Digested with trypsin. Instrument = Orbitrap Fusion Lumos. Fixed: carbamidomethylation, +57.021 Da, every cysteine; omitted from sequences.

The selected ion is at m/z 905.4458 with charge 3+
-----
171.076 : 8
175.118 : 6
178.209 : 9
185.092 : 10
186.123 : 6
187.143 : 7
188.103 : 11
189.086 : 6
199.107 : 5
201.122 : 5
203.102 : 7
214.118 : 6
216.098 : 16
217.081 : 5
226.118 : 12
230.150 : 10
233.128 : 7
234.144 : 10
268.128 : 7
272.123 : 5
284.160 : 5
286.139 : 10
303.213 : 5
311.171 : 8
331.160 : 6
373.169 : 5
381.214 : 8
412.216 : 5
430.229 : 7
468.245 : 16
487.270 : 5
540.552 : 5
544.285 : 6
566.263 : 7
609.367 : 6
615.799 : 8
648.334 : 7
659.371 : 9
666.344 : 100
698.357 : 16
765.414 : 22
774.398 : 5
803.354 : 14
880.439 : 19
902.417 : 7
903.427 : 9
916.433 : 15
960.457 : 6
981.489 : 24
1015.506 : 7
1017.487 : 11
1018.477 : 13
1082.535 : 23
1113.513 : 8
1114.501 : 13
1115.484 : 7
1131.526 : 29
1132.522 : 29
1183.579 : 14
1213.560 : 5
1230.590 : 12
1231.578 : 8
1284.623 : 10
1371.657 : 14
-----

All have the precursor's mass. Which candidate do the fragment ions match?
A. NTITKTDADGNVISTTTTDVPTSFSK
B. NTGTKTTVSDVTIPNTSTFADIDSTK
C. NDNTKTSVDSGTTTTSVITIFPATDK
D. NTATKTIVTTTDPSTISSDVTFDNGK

Answer: A (NTITKTDADGNVISTTTTDVPTSFSK). A count of matched b and y ions gives 21 for A, 2 for B, 1 for C and 2 for D.

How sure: 0.99
Fragment annotation:
171.076: internal-ST-H2O
185.092: internal-TT-H2O
186.123: internal-NV-CO
188.103: a2
189.086: internal-ST
199.107: internal-PT
201.122: internal-IS
203.102: internal-TT
214.118: internal-NV
216.098: b2
217.081: internal-TD
230.150: internal-TK
234.144: y2
268.128: internal-PTS-H2O
286.139: internal-PTS
311.171: b3-H2O
381.214: y3
412.216: b4-H2O
430.229: b4
468.245: y4
566.263: b11++
615.799: b12++
648.334: y6-H2O
659.371: b6
666.344: y6
765.414: y7
774.398: b7
880.439: y8
960.457: b9
981.489: y9
1017.487: b10
1082.535: y10
1113.513: b11-H2O
1114.501: b11-NH3
1131.526: b11
1132.522: b11 iso1
1183.579: y11
1213.560: b12-NH3
1230.590: b12
1284.623: y12
1371.657: y13